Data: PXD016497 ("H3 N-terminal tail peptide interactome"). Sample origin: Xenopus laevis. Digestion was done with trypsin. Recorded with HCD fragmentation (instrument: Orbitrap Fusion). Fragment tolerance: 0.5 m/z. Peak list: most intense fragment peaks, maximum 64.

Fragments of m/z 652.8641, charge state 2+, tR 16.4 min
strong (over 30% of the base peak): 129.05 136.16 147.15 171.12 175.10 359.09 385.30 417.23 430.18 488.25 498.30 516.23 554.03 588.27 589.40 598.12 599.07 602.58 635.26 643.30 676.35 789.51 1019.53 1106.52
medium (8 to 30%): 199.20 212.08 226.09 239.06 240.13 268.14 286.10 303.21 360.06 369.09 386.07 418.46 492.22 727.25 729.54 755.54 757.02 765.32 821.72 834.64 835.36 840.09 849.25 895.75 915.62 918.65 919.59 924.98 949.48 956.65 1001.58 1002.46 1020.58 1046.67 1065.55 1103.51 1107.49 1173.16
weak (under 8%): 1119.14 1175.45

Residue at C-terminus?
Arginine, i.e. R.

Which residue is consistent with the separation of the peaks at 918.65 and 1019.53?
It works out to 100.88, which fits threonine (T) (residue mass 101.05).

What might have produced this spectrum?
TPSTELYKPLR, probability 0.99

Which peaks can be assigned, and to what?
- 175.10: y1
- 385.30: y3
- 676.35: y5
- 789.51: y6
- 918.65: y7
- 1019.53: y8
- 1106.52: y9
- 554.03: y9²⁺
- 602.58: y10²⁺
- 199.20: b2
- 286.10: b3
- 516.23: b5
- 1001.58: y8-H2O
- 268.14: b3-H2O
- 369.09: b4-H2O
- 171.12: a2
- 136.16: Y immonium
- 1020.58: y8 isotope
- 1107.49: y9 isotope